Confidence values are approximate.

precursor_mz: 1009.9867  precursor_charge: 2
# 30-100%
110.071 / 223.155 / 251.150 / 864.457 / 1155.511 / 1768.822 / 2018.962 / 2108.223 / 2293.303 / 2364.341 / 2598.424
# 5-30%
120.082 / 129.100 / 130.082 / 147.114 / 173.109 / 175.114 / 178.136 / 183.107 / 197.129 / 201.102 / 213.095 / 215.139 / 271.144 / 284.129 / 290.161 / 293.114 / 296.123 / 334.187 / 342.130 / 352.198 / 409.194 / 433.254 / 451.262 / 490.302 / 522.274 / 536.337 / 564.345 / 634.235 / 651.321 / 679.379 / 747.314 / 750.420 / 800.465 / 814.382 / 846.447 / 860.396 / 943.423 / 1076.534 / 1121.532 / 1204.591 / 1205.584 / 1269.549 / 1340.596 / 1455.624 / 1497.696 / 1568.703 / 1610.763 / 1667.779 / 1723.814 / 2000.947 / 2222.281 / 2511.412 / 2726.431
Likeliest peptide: HLTVLDANPN(deam)EYELLC(mmts)K
Conf.: almost certain, 98%
Mass error: +4.9 ppm | Explained intensity: 60% | Cleavages seen: 13 of 16 | Order taken from the database: H1-L2, P9-N10, L15-C16
Assignments: 251.15 [b2], 223.16 [a2], 110.07 [immonium H], 2018.96 [parent], 1155.51 [y9], 864.46 [b8], 1768.82 [y15], 1568.70 [y13], 1455.62 [y12], 1340.60 [y11], 352.20 [b3], 1205.58 [b11], 1497.70 [b13], 522.27 [y4], 679.38 [b6], 814.38 [y6], 147.11 [y1], 433.25 [b4-18], 451.26 [b4], 750.42 [b7], 1269.55 [y10], 564.35 [b5], 1667.78 [y14], 409.19 [y3], 651.32 [y5], 634.24 [internal PN(deam)EYE], 943.42 [y7], 1610.76 [b14], 342.13 [internal PN(deam)E], 215.14 [internal LT], 846.45 [b8-18], 293.11 [internal EY], 1076.53 [b10], 334.19 [b3-18], 197.13 [internal LT-18]

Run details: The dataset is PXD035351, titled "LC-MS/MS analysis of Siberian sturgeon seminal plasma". The material is from Acipenser baerii. Seminal plasma by double centrifugation, 3 kDa concentration; TCEP reduction, MMTS alkylation, trypsin digestion, HLB desalting; Evosep One with C18 column, Orbitrap Exploris 480 DDA HCD, four MS1 ranges (350-600, 600-800, 800-1400, 350-1400 m/z). The peptides result from digestion with trypsin. The mass spectrometer was Orbitrap Exploris 480.